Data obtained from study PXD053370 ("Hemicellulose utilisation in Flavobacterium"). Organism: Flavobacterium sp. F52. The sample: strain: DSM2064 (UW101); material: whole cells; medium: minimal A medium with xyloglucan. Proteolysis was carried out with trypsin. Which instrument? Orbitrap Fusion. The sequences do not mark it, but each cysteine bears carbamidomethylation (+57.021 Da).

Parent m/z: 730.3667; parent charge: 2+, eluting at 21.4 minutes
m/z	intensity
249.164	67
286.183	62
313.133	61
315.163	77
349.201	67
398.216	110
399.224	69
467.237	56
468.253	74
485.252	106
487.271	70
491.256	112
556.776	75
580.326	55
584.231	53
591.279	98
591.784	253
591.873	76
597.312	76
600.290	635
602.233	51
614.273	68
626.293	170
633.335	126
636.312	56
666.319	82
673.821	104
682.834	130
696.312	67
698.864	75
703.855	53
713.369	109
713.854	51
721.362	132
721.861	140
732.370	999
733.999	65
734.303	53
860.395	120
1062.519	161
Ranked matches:
1) LFHSINDFHTTK: highly likely
Mods: none
Theoretical neutral mass: 1458.7256 Da
Precursor error: -4.6 ppm
Bond coverage: 5 of 11
Measured neutral mass: 1458.719 Da
Order not shown by the fragments: I5-D7, F8-K12
Peak assignments: 600.290 (y10++), 591.784 (y10-NH3++), 1062.519 (y9), 721.861 (parent-NH3++), 721.362 (parent-H2O++), 633.335 (y5), 398.216 (b3), 485.252 (b4), 673.821 (y11++), 591.279 (y10-H2O++), 315.163 (internal SIN), 468.253 (y4-H2O), 467.237 (b4-H2O), 580.326 (b5-H2O)